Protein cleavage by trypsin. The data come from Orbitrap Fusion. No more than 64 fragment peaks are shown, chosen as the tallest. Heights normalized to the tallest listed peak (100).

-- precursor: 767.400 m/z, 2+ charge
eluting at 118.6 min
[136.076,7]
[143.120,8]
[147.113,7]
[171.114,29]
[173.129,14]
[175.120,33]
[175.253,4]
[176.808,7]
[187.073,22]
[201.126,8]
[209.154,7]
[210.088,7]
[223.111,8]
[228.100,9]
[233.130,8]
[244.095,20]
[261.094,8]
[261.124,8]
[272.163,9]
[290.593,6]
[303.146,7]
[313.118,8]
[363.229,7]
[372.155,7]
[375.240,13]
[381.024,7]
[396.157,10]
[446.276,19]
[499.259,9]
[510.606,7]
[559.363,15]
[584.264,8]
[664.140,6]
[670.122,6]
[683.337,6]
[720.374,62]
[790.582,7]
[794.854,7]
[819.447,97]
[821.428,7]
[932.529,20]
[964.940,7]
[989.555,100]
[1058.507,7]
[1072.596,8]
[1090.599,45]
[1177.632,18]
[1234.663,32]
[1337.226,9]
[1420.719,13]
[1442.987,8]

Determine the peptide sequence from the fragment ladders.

Precursor at m/z 767.400 and 2+, hence neutral mass 1532.785 Da.

The y series is read from the C-terminus and starts from water plus a proton (19.018):
y1 175.120: +156.102 = R
y3 375.240: +200.120 = a gap (could be L/I + S, or T + V, in either order)
y4 446.276: +71.036 = A
y5 559.363: +113.087 = L/I
y6 720.374: +161.011 = C(+58.01)
y7 819.447: +99.073 = V
y8 932.529: +113.082 = L/I
y9 989.555: +57.026 = G
y10 1090.599: +101.044 = T
y11 1177.632: +87.033 = S
y12 1234.663: +57.031 = G
y14 1420.719: +186.056 = a gap (could be A + D, or E + G, in either order)
MH+ exceeds the last y ion by 113.07, corresponding to L/I

Sequence with mass gaps: L[186.056]GSTGLVC[Carboxymethyl]LA[200.120]R. Mass does not tell L from I, so L stands for either.

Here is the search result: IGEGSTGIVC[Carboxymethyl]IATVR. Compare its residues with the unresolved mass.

- GE: calculated 186.064, observed 186.056
- TV: calculated 200.116, observed 200.120
Total: 1532.787 Da calculated, 1532.785 Da from the precursor.

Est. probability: 99%
Annotated peaks:
143.120,a2
171.114,b2
173.129,int. TV-CO
175.120,y1
187.073,int. GE
201.126,int. TV
244.095,int. GEG
261.094,int. VC[Carboxymethyl]
272.163,a3
375.240,y3
446.276,y4
559.363,y5
584.264,b7-H2O
720.374,y6
819.447,y7
932.529,y8
989.555,y9
1072.596,y10-H2O
1090.599,y10
1177.632,y11
1234.663,y12
1420.719,y14